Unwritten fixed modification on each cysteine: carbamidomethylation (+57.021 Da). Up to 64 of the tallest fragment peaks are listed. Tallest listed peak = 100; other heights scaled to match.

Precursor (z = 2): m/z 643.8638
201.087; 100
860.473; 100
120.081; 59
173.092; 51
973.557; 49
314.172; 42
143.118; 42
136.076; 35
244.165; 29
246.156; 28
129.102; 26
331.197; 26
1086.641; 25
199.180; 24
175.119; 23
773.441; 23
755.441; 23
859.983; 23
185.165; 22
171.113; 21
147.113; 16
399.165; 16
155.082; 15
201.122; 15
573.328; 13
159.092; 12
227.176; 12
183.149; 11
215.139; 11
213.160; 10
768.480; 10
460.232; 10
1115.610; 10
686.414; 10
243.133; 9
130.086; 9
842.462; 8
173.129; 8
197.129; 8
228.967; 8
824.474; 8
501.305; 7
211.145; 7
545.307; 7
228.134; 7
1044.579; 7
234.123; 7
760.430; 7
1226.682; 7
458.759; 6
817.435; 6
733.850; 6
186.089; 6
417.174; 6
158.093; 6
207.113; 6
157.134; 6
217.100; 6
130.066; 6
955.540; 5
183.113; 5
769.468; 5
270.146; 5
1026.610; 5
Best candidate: AELLSSLLESPK (confidence 0.99)
Molecular formula: C57H99N13O20
Calculated mass: 1285.7129 Da
Bonds covered: 9 of 11
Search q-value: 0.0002
Fragment assignments: y1-H2O at 129.102, y1-NH3 at 130.086, y1 at 147.113, a2 at 173.092, int LS-CO at 173.129, int LS-H2O at 183.113, int LL-CO at 199.180, b2 at 201.087, int LS at 201.122, int EL-CO at 215.139, int LL at 227.176, int EL at 243.133, y2 at 244.165, b3 at 314.172, y3 at 331.197, y5 at 573.328, y6 at 686.414, y7 at 773.441, y8-H2O at 842.462, y8 at 860.473, y9-H2O at 955.540, y9 at 973.557, y10 at 1086.641

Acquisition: Recorded for this sample: organism: Metallosphaera javensis; material: whole cells; treatment: none (host monoculture). Protease for the digest: trypsin. Instrument used: Orbitrap Exploris 480. Fragmentation used: HCD.